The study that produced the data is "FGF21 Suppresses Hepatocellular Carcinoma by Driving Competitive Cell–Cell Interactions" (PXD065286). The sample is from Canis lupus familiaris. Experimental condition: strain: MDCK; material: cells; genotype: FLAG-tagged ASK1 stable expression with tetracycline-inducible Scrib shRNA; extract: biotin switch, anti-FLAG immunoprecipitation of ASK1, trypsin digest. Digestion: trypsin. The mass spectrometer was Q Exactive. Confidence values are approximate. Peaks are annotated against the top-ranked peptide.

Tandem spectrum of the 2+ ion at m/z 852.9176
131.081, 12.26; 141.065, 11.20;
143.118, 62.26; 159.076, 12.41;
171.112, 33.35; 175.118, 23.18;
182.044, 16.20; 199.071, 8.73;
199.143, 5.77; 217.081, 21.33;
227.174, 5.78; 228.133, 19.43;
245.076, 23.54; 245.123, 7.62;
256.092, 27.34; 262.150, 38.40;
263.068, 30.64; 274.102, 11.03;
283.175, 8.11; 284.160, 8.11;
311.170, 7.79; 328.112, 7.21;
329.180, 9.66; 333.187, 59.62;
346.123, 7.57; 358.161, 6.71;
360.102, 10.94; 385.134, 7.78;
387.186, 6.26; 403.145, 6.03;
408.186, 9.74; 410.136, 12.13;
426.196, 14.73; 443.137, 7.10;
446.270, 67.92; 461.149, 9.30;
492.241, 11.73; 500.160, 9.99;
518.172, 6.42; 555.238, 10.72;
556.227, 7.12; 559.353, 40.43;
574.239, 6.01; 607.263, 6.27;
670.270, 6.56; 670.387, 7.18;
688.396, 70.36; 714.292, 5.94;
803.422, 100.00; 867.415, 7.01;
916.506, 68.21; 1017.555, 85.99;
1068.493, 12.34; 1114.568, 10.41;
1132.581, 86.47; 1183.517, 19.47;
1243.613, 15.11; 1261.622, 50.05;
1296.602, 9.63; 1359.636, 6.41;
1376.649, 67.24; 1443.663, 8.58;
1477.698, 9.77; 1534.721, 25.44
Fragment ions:
y(1)+ +R 175.118
y(2)+ +S 262.150
y(3)+ +A 333.187
y(4)+ +L 446.270
y(5)+ +I 559.353
y(6)+ +E 688.396
y(7)+ +D 803.422
y(8)+ +L 916.506
y(9)+ +T 1017.555
y(10)+ +D 1132.581
y(11)+ +E 1261.622
y(12)+ +D 1376.649
y(13)+ +T 1477.698
y(14)+ +G 1534.721
b(2)+ +GL 171.112
b(3)+ +G 228.133
b(4)+ +T 329.180
y(2)-NH3+ 245.123
y(6)-H2O+ 670.387
y(10)-H2O+ 1114.568
y(11)-H2O+ 1243.613
b(4)-H2O+ 311.170
b(5)-H2O+ 426.196
b(6)-H2O+ 555.238
b(7)-H2O+ 670.270
a(2)+ 143.118
internal GT-CO 131.081
internal GT-H2O 141.065
internal GT 159.076
internal TD-H2O 199.071
internal TD 217.081
internal IL 227.174
internal DE 245.076
internal GTD-H2O 256.092
internal GTD 274.102
internal TDE-H2O 328.112
internal TDE 346.123
internal LDE 358.161
internal DED 360.102
internal LGTD 387.186
internal GTDE 403.145
internal TDED 461.149
Proposed sequence: GLGTDEDTLDEILASR - 99%
Molecular formula: C70H117N19O30 | Calculated mass: 1703.8214 Da | Share of listed intensity explained: 84% | Cleavages seen: 14 of 15 | Neutral mass: 1703.821 Da | Residues the ladder does not order: G1-L2
Apparently also in the isolation window: DM[+15.9949]FLDSNFLDTESR (2+), giving b(2)+ 263.068, b(3)+ 410.136, y(4)+ 492.241, y(5)+ 607.263, y(7)+ 867.415, y(9)+ 1068.493, y(10)+ 1183.517, y(11)+ 1296.602, y(12)+ 1443.663